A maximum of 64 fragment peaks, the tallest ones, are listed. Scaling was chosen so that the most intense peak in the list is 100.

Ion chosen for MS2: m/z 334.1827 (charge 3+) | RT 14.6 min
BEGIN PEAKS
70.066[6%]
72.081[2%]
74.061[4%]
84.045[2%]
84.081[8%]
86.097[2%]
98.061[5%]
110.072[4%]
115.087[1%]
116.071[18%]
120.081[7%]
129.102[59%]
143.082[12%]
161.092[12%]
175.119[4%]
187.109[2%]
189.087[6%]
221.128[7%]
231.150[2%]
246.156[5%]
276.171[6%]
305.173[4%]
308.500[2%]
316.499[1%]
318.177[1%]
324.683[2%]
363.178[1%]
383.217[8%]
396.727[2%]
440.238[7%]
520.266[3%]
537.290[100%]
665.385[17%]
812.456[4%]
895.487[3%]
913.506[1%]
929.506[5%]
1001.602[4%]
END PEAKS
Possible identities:
1) STFKPGHAR, probability 99%
PTMs: none
Monoisotopic mass: 999.5250 Da
Precursor mass error: +1.3 ppm
Explained intensity: 63%
Protein: Pleckstrin homology domain-containing family M member 3 (PLEKHM3, Q6ZWE6)
Neutral mass: 999.526 Da
Interpreted peaks:
70.07  immonium P
74.06  immonium T
84.08  immonium K-NH3
110.07  immonium H
120.08  immonium F
161.09  a2
175.12  y1
189.09  b2
246.16  y2
276.17  FK internal
305.17  y8³⁺
324.68  y6-NH3²⁺
363.18  PGHA internal
383.22  y3
440.24  y4
520.27  y5-NH3
537.29  y5
665.39  y6
812.46  y7
895.49  y8-H2O
913.51  y8

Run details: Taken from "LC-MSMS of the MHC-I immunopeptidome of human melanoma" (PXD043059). The sample comes from Homo sapiens. Recorded for this sample: extract: MHC class I immunoprecipitated peptides. Peptides analyzed as is, no protease digest. Tandem mass spectra were obtained on orbitrap.